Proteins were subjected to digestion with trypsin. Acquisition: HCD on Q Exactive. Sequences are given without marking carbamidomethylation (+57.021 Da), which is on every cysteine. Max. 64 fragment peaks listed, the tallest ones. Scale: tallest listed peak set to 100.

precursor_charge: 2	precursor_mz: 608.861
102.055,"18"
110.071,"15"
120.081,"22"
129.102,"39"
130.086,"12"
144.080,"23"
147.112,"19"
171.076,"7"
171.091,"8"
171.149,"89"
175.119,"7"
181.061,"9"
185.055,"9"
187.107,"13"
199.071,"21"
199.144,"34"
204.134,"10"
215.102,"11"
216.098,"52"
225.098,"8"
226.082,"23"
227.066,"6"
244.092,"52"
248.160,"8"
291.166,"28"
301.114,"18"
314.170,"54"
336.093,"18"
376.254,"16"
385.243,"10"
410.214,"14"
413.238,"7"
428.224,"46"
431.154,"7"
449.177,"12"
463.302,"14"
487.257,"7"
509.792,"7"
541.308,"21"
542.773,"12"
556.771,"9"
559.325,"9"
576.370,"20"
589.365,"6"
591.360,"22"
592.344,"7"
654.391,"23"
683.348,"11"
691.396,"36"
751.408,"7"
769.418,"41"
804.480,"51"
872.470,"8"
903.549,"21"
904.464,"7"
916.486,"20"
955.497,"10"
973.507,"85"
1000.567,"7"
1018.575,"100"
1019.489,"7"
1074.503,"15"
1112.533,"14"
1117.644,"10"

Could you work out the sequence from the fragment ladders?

The neutral mass of the precursor (m/z 608.861, 2+) is 1215.707 Da.

y-ion ladder, read starting at the C-terminus, from H2O plus a proton (19.018):
y1 147.112: +128.094 = K
y2 248.160: +101.048 = T
y3 376.254: +128.094 = K
y5 576.370: +200.116 = possibly L/I + S, or T + V
y6 691.396: +115.026 = D
y7 804.480: +113.084 = L/I
y8 903.549: +99.069 = V
y9 1018.575: +115.026 = D
y10 1117.644: +99.069 = V
Difference between MH+ and the last y ion: 99.07 = V

The b series goes from the N-terminus, and its starting value is a proton (1.007):
b2 199.144: +198.137 = a mass that would fit V + V
b3 314.170: +115.026 = D
b4 413.238: +99.068 = V

From these steps alone: VVDVLD{200.116}KTK. L = Leu or Ile.

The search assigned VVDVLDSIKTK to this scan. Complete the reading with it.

200.116: SI, 200.116 by calculation
Whole peptide: calculated 1215.707 Da, measured 1215.707.

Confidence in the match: 0.99
Identified fragments: {"y1-H2O": 129.10, "y1-NH3": 130.09, "y1": 147.11, "a2": 171.15, "b2": 199.14, "y2": 248.16, "b3": 314.17, "y3": 376.25, "a4": 385.24, "b4": 413.24, "y9 2+": 509.79, "y10 2+": 559.33, "y5": 576.37, "y6": 691.40, "y7": 804.48, "y8": 903.55, "y9-H2O": 1000.57, "y9": 1018.58, "y10": 1117.64}